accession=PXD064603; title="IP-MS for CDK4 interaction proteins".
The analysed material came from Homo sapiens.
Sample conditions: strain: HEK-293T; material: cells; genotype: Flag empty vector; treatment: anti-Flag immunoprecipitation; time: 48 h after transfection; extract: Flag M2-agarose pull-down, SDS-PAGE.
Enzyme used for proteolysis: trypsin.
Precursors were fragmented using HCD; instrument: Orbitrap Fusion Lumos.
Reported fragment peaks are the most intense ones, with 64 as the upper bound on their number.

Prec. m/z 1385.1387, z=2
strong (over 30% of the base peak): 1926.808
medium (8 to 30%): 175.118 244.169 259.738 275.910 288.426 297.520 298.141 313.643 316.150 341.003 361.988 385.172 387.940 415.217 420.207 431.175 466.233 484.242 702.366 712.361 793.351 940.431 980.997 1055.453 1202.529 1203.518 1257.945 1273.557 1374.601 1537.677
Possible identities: {"LDSVESVLPYEYTAFDFC[Propionamide]QASEGK": "toss-up"}
Observed mass: 2768.263 Da
Peaks accounted for: y4+ = 420.207; y7+ = 793.351; y8+ = 940.431; y9+ = 1055.453; y10+ = 1202.529; y11+ = 1273.557; y12+ = 1374.601; y13+ = 1537.677; y16+ = 1926.808; b3+ = 316.150; b4+ = 415.217; b3-H2O+ = 298.141; b7-H2O+ = 712.361; DSVE internal = 431.175